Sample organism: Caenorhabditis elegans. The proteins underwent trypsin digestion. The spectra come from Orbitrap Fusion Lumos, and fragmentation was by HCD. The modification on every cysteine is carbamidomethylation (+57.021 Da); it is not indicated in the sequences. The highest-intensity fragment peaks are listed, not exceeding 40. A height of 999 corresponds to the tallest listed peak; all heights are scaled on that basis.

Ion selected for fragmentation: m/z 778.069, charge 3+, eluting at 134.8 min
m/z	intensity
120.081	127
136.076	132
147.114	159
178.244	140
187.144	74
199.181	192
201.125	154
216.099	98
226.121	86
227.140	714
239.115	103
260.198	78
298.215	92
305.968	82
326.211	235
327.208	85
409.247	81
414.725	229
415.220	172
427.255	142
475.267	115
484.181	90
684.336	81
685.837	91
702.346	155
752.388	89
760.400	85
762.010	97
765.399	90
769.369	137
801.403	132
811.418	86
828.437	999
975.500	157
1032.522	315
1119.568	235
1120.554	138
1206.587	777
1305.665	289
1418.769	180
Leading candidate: (+42.01)-ALVTSSGQQLVSSGFPQQTAQR
How sure: very likely
Not ruled out: none found
Backbone bonds with an ion: 11 of 21 | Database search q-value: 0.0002 | Source protein: U5 small nuclear ribonucleoprotein 40 kDa protein (snrp-40.1, Q19211) | Position in protein: 2-23 | Protein's organism: Caenorhabditis elegans | Precursor neutral mass: 2331.185 Da | Residues the ladder does not order: A1-L2, S5-Q9, P16-Q18, T19-R22
Fragment annotation: 120.081 -> F immonium | 201.125 -> VT internal | 226.121 -> PQ internal | 227.140 -> b2 | 298.215 -> a3 | 326.211 -> b3 | 409.247 -> b4-18 | 414.725 -> y7^2+ | 427.255 -> b4 | 475.267 -> y4 | 765.399 -> y14-17^2+ | 769.369 -> b8-17 | 811.418 -> y7-17 | 828.437 -> y7 | 975.500 -> y8 | 1032.522 -> y9 | 1119.568 -> y10 | 1206.587 -> y11 | 1305.665 -> y12 | 1418.769 -> y13